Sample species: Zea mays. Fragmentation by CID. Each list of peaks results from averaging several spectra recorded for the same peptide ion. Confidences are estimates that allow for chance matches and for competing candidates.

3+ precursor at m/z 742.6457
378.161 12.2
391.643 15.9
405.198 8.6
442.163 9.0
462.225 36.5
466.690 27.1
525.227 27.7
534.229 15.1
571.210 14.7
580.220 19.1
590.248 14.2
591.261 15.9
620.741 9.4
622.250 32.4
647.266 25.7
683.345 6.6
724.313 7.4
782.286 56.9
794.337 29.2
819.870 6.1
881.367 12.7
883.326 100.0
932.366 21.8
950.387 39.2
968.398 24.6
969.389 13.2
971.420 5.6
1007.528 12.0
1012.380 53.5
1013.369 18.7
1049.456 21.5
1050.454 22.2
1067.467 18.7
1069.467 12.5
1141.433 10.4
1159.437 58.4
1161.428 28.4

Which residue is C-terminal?
K = lysine.

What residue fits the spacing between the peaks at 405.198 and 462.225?
The distance between the peaks is 57.027, which fits the residue mass of glycine (G), 57.021.

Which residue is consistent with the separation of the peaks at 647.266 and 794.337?
The two peaks differ by 147.071; this matches phenylalanine (F), residue mass 147.068.

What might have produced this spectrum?
NPQSYGFSSVFETC[+57.0215]C[+57.0215]GSGGGK (99%)

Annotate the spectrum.
int(FET) 378.161 | y8^2 391.643 | y5 405.198 | y9^2 442.163 | y6 462.225 | y11-H2O^2 571.210 | y11^2 580.220 | b5 590.248 | y12-H2O^2 620.741 | y7 622.250 | b6 647.266 | y8 782.286 | b7 794.337 | b8 881.367 | y9 883.326 | b9-H2O 950.387 | b9 968.398 | b9 M+1 969.389 | y10 1012.380 | y10 M+1 1013.369 | b10-H2O 1049.456 | b10-H2O M+1 1050.454 | b10 1067.467 | y11-H2O 1141.433 | y11 1159.437

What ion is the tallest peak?
Peak m/z 883.326 -> y9: the last 9 residues (TCCGSGGGK), charge 1+.

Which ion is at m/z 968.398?
The peak at m/z 968.398 belongs to b9, i.e. the first 9 residues (NPQSYGFSS), charge 1+.